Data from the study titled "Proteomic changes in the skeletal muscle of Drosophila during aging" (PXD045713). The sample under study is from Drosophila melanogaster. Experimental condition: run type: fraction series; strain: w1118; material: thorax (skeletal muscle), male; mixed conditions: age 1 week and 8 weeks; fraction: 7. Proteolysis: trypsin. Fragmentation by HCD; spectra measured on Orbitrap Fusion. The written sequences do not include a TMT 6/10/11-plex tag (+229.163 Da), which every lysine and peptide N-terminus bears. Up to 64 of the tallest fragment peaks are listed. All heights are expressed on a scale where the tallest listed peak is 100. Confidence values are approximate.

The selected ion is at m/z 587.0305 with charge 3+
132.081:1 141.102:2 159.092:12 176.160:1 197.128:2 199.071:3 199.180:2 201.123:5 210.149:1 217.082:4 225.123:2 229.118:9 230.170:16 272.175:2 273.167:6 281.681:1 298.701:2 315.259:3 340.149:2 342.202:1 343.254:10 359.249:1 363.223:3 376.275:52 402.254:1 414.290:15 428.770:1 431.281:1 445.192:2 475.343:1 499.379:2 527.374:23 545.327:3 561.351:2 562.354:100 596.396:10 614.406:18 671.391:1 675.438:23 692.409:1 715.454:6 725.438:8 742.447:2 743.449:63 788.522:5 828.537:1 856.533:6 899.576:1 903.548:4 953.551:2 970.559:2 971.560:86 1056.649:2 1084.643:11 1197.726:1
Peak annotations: imm(W) = 159.092, internal SE-H2O = 199.071, internal LS = 201.123, internal SE = 217.082, internal ID = 229.118, intact tag = 230.170, y2-NH3 2+ = 273.167, y2 2+ = 281.681, a1 = 315.259, internal IDL = 342.202, b1 = 343.254, y1-NH3 = 359.249, y1 = 376.275, b2 = 414.290, internal SEID = 445.192, a3 = 499.379, b3 = 527.374, y2-NH3 = 545.327, y2 = 562.354, b4-H2O = 596.396, b4 = 614.406, y3 = 675.438, a5 = 715.454, b5-H2O = 725.438, b5 = 743.449, y4 = 788.522, a6 = 828.537, b6 = 856.533, y5 = 903.548, b7-H2O = 953.551, b7 = 971.560, a8 = 1056.649, b8 = 1084.643, b9 = 1197.726
Call: IALSEIDLLWK
P(correct): 0.99
Elemental formula: C78[13C]8H141N15[15N]2O21
Calculated mass: 1758.0697 Da